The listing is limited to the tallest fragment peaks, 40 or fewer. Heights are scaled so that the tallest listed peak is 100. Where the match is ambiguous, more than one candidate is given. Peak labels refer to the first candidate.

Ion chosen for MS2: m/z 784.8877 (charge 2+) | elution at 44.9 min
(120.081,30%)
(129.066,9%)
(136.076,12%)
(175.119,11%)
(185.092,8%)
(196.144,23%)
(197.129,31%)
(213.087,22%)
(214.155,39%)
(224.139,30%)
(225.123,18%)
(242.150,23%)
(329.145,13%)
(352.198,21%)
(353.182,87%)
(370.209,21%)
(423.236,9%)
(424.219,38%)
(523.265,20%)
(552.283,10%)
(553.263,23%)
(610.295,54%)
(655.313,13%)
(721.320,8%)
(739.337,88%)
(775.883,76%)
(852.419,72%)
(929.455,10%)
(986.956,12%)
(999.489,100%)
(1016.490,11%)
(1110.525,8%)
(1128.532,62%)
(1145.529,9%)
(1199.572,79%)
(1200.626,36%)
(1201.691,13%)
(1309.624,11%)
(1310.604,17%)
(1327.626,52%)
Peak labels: imm(F) at 120.081, imm(Y) at 136.076, y1 at 175.119, a2 at 214.155, b2-H2O at 224.139, b2-NH3 at 225.123, b2 at 242.150, internal-QAE at 329.145, b3-H2O at 352.198, b3-NH3 at 353.182, b3 at 370.209, b4-H2O at 423.236, b4-NH3 at 424.219, y4 at 523.265, b5-H2O at 552.283, b5-NH3 at 553.263, y5 at 610.295, y11-H2O++ at 655.313, y6-H2O at 721.320, y6 at 739.337, prec-H2O++ at 775.883, y7 at 852.419, y8 at 999.489, y9-H2O at 1110.525, y9 at 1128.532, y10 at 1199.572, y11-H2O at 1309.624, y11-NH3 at 1310.604, y11 at 1327.626
Best hit: QLQAEFIESGQYR
P(correct): 99%
Mods: none
Calculated monoisotopic mass: 1567.7631 Da
Precursor mass error: -1.4 ppm
Matched intensity: 85%
Species: Homo sapiens
Residues whose order the peaks leave open: Q1-L2, G10-Y12

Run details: Source organism: Homo sapiens. The protein sample was treated with trypsin for digestion. Fragmentation mode: HCD.